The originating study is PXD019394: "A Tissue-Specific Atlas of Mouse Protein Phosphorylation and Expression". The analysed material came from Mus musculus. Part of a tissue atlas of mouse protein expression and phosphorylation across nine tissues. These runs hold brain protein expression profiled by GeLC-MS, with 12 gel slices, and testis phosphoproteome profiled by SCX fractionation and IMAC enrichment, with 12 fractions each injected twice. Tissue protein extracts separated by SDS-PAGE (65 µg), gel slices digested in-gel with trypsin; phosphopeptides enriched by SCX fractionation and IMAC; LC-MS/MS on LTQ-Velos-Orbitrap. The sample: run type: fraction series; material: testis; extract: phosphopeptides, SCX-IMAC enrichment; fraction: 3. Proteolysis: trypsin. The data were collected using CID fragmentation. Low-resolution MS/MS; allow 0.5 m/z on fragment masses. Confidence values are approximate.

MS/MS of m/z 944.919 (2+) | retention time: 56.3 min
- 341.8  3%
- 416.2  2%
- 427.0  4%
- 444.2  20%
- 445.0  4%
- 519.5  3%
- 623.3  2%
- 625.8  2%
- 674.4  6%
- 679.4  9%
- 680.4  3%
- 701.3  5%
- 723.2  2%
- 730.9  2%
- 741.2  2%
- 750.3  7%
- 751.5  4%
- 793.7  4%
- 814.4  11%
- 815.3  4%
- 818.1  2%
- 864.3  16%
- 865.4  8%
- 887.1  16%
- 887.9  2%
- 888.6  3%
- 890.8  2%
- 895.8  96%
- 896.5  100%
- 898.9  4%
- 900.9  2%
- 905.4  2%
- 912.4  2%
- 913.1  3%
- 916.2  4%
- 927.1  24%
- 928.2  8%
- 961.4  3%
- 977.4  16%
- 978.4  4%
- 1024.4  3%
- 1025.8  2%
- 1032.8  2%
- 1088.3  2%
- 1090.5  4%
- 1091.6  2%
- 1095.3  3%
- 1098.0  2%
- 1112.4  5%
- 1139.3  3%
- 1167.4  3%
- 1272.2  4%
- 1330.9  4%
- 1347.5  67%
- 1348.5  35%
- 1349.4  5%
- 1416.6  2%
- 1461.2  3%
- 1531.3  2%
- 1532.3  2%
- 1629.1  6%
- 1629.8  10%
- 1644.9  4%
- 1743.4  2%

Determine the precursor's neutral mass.
1887.823 Da, from (m/z − 1.00728) × 2.

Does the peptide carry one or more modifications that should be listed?
Yes, report phosphorylation on S4, carbamidomethylation on C7 and carbamidomethylation on C12.

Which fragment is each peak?
519.5 -> y5; 679.4 -> y6 +C[Carbamidomethyl]; 750.3 -> y7 +A; 864.3 -> y8 +N; 977.4 -> y9 +L; 1090.5 -> y10 +I; 625.8 -> y11(2+) +C[Carbamidomethyl]; 1347.5 -> y12 +P; 674.4 -> y12(2+); 730.9 -> y13(2+) +L; 912.4 -> b8; 1139.3 -> b10 +LN; 1629.8 -> b15; 444.2 -> b5-H3PO4; 701.3 -> b7-H3PO4; 1112.4 -> b11-H3PO4; 1416.6 -> b14-H3PO4; 1644.9 -> b16-H3PO4; 814.4 -> b8-H3PO4 or y14(2+); 895.8 -> parent-H3PO4(2+); 445.0 -> b5-H3PO4+i; 680.4 -> y6+i; 751.5 -> y7+i; 865.4 -> y8+i; 978.4 -> y9+i; 1091.6 -> y10+i; 1348.5 -> y12+i

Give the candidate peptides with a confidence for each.
GFGS[Phospho]LPC[Carbamidomethyl]ILNAC[Carbamidomethyl]SGDIK (firm)

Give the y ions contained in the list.
y5, y6, y7, y8, y9, y10, y11, y12 and y13.

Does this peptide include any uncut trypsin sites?
None.

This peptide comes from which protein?
Protein spire homolog 2 (Spire2, Q8K1S6), residues 371 to 387.